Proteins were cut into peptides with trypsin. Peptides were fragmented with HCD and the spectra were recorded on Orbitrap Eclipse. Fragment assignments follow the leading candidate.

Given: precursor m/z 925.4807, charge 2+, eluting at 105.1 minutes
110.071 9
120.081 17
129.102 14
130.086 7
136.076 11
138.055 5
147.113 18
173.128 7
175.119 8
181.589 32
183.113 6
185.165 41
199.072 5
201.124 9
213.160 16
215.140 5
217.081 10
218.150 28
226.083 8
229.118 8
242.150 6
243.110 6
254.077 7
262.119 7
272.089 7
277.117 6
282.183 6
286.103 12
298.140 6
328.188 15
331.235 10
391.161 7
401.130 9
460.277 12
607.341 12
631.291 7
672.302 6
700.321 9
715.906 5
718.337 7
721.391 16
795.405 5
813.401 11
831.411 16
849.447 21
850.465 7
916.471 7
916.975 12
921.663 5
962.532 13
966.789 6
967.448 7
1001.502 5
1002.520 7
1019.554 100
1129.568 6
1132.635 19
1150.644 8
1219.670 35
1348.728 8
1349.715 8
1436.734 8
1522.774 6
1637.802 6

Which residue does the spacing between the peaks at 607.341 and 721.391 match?
Observed difference: 114.050. Matching residue: asparagine (N). Residue mass: 114.043.

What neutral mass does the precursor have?
The value is 1848.947 Da, the product of (m/z − 1.00728) and 2.

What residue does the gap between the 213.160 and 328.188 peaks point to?
With a residue mass of 115.027, aspartate (D) matches the gap of 115.028.

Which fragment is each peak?
147.11: y1 +K, 218.15: y2 +A, 331.24: y3 +I, 460.28: y4 +E, 607.34: y5 +F, 721.39: y6 +N, 849.45: y7 +Q, 962.53: y8 +L, 1019.55: y9 +G, 1132.64: y10 +I, 1219.67: y11 +S, 1522.77: y14 +SSE, 1637.80: y15 +D, 213.16: b2 +VL, 328.19: b3 +D, 631.29: b6 +SSE, 831.41: b8 +SI, 1129.57: b11 +GLQ, 129.10: y1-H2O, 130.09: y1-NH3, 201.12: y2-NH3, 1002.52: y9-NH3, 700.32: b7-H2O, 813.40: b8-H2O, 185.17: a2, 916.47: p-H2O^2, 916.98: p-NH3^2, 199.07: int SE-H2O, 217.08: int SE, 229.12: int LD, 242.15: int LQ, 243.11: int QN, 262.12: int NF, 277.12: int FE, 391.16: int NFE, 120.08: Imm-F

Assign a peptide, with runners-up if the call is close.
VLDSSESIGLQNFEIAK
Estimated probability: 0.99